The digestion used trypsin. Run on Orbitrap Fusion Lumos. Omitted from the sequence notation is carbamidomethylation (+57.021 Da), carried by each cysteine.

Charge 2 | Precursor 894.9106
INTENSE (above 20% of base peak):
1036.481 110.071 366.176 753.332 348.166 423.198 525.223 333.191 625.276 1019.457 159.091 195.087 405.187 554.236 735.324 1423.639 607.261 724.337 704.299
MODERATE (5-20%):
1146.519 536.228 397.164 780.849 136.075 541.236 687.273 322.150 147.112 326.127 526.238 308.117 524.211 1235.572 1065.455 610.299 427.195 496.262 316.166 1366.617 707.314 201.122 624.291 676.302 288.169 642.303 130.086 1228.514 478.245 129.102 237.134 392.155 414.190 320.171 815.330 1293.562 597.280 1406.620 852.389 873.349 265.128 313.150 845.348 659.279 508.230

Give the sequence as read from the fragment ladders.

Precursor: m/z 894.9106; charge: 2+; neutral mass: 1787.807 Da.

Stepping through the y ions from the C-terminus, beginning from water plus a proton (19.018):
y1 147.112: +128.094 = K
y2 333.191: +186.079 = W
y4 610.299: +277.108 = a mass that would fit N + Y
y5 724.337: +114.038 = N
y6 852.389: +128.052 = Q
y8 1036.481: +184.092 = a mass that would fit P + S
y10 1235.572: +199.091 = a mass that would fit A + Q
y11 1366.617: +131.045 = M
y12 1423.639: +57.022 = G
MH+ - last y ion: 365.17 = an unassigned stretch

b series, N-terminal residue first, counted from a proton (1.007):
b 366.176: +365.169 = an unassigned stretch
b 423.198: +57.022 = G
b 554.236: +131.038 = M
b 625.276: +71.040 = A
b 753.332: +128.056 = Q
b 1293.562: +540.230 = an unassigned stretch
How far from the last b ion to MH+ minus water? 477.24 = an unassigned stretch

Across the two ladders, b 1293.562 to the complement of y 610.299: 114.04 = N
Across the two ladders, b 1293.562 to the complement of y 333.191: 163.07 = Y

What the steps support is [365.169]GMAQ[184.092]QNNYWK; they leave the rest open.

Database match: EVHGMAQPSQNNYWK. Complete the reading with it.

Gap 365.169 -> EVH (365.170)
Gap 184.092 -> PS (184.085)
The peptide's calculated mass is 1787.805 Da.

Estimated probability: 0.99
Fragment annotation:
147.11	y1
333.19	y2
610.30	y4
724.34	y5
852.39	y6
1036.48	y8
1235.57	y10
1366.62	y11
1423.64	y12
780.85	y13++
366.18	b3
423.20	b4
554.24	b5
625.28	b6
753.33	b7
1293.56	b12
129.10	y1-H2O
130.09	y1-NH3
316.17	y2-NH3
478.25	y3-H2O
707.31	y5-NH3
1019.46	y8-NH3
1146.52	y9-H2O
1406.62	y12-NH3
348.17	b3-H2O
405.19	b4-H2O
536.23	b5-H2O
607.26	b6-H2O
735.32	b7-H2O
201.12	a2
597.28	a6
195.09	HG internal
237.13	VH internal
313.15	QPS internal
326.13	HGM internal
392.16	NNY internal
397.16	HGMA internal
427.20	PSQN internal
541.24	PSQNN internal
704.30	PSQNNY internal
110.07	immonium H
136.08	immonium Y
159.09	immonium W